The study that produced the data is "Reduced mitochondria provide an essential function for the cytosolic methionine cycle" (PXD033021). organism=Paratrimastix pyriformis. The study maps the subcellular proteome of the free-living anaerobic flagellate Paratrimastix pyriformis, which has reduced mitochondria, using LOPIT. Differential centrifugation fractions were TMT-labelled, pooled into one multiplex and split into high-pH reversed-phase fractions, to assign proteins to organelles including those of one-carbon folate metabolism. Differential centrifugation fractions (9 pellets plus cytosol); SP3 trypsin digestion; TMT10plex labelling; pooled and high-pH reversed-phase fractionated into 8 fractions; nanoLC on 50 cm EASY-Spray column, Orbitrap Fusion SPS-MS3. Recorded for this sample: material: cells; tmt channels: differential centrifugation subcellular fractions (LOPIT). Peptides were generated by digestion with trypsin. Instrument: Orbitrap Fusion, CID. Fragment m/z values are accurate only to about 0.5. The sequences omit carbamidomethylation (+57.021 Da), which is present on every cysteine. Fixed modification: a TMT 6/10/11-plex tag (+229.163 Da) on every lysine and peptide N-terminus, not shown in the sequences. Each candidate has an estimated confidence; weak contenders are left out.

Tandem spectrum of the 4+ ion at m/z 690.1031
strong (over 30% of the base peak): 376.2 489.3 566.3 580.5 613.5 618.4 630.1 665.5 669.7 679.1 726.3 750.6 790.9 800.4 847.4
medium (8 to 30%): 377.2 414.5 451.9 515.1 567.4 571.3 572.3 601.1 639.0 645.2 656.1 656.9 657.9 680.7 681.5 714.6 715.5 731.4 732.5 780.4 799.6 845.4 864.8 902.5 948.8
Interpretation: ACLASLGQEVADEQM(ox)ETLW(kyn)K
Probability: 0.90
Modified residues: oxidation on M15 and oxidation to kynurenine on W19
Chemical formula: C112[13C]8H195N27[15N]2O40S2
Monoisotopic mass: 2756.3767 Da
Error: +2.4 ppm
Bond coverage: 11 of 19
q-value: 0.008
From protein: Alpha-actinin A (PAPYR_10900, A0ABQ8U4V7)
Protein positions: 1449-1468
Taxon: Paratrimastix pyriformis
Measured neutral mass: 2756.383 Da
Fragment ions:
376.2  y1
566.3  y2
780.4  y4
750.6  y10^2
800.4  y11^2
864.8  y12^2
645.2  b4
732.5  b5
845.4  b6
902.5  b7
630.1  b10^2
665.5  b11^2
377.2  y1 isotope
567.4  y2 isotope